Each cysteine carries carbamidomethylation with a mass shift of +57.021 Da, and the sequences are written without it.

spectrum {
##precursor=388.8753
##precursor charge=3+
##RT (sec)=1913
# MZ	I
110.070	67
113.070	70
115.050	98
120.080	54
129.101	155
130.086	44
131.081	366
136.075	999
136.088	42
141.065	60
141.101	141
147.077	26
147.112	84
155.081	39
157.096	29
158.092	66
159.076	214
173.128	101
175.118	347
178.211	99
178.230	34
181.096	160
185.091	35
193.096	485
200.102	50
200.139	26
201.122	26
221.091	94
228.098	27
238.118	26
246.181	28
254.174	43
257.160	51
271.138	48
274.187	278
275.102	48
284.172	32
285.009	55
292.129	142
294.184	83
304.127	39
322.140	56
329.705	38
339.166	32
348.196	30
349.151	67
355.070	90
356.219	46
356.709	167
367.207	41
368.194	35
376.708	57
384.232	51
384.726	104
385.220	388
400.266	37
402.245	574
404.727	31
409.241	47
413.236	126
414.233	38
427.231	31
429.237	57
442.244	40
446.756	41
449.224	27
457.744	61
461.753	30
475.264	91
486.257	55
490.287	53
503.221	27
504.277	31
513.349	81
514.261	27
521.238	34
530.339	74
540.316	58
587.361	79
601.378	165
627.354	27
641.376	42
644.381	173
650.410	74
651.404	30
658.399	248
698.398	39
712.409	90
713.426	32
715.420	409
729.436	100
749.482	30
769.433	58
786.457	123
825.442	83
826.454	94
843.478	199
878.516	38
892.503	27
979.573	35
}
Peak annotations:
175.12  y1 +R
274.19  y2 +V
402.25  y3 +Q
644.38  y4 +K(gg)
715.42  y5 +A
843.48  y6 +Q
159.08  b2 +TG
322.14  b3 +Y
521.24  b5 +QA
158.09  y1-NH3
257.16  y2-NH3
384.23  y3-H2O
385.22  y3-NH3
627.35  y4-NH3
698.40  y5-NH3
826.45  y6-NH3
141.07  b2-H2O
304.13  b3-H2O
503.22  b5-H2O
131.08  a2
193.10  int GY-CO
200.10  int QA
221.09  int GY
292.13  int YQ
349.15  int GYQ
136.08  immonium Y
Potential peptides:
- TGYQAK(gg)QVR: confident
PTMs: a diglycine remnant of ubiquitin on K6
Precursor error: -0.6 ppm
Share of listed intensity explained: 53%
Bonds covered: 7 of 8
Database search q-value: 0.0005
Organism: Homo sapiens
Neutral mass: 1163.604 Da
Order taken from the database: T1-G2

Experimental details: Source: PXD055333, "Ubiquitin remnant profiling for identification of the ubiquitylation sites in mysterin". Sample: Homo sapiens. Sample details: strain: HEK293T; material: cells; genotype: mysterin ATPase mutant (K2426A/K2775A) overexpression; extract: K-ε-GG ubiquitin remnant peptide enrichment. The digesting enzyme was trypsin. Mass spectrometer Orbitrap Fusion Lumos, fragmentation HCD.